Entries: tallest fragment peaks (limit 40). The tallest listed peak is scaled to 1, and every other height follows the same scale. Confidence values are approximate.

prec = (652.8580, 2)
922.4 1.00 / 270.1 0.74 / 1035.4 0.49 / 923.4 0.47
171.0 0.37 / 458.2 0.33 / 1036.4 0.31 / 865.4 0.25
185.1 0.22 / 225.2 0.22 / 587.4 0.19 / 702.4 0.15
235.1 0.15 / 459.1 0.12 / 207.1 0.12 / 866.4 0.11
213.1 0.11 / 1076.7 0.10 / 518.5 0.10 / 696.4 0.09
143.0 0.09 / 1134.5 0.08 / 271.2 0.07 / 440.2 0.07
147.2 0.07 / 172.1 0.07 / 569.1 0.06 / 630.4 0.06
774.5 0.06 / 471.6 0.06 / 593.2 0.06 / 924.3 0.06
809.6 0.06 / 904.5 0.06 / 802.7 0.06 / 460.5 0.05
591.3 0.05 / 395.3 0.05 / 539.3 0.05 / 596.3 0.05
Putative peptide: GLVLGYDEPLTK [very high, 99%]
PTMs: none | Molecular formula: C60H97N13O19 | Theoretical neutral mass: 1303.7024 Da | Cleavages seen: 8 of 11 | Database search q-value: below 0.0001 | Source protein: ABC transporter, ATP-binding protein (HMPREF0389_00069, D6GR65) | Location: 330-341 | Order not shown by the fragments: G1-L2, P9-T11
Identified fragments: y8 (922.4); b3 (270.1); y9 (1035.4); y8 isotope (923.4); b2 (171.0); y4 (458.2); y9 isotope (1036.4); y7 (865.4); y5 (587.4); y6 (702.4); y4 isotope (459.1); y7 isotope (866.4); y9^2+ (518.5); a2 (143.0); y10 (1134.5); y1 (147.2)

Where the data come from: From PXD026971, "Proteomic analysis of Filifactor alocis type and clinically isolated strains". The specimen is from Filifactor alocis. Conditions of this sample: material: cells; medium: fastidious anaerobe agar; time: 3 days; extract: tryptic digest (PreOmics iST). Protease: trypsin. Instrument and fragmentation method: Orbitrap Fusion, HCD. Fragment m/z values are accurate only to about 0.5.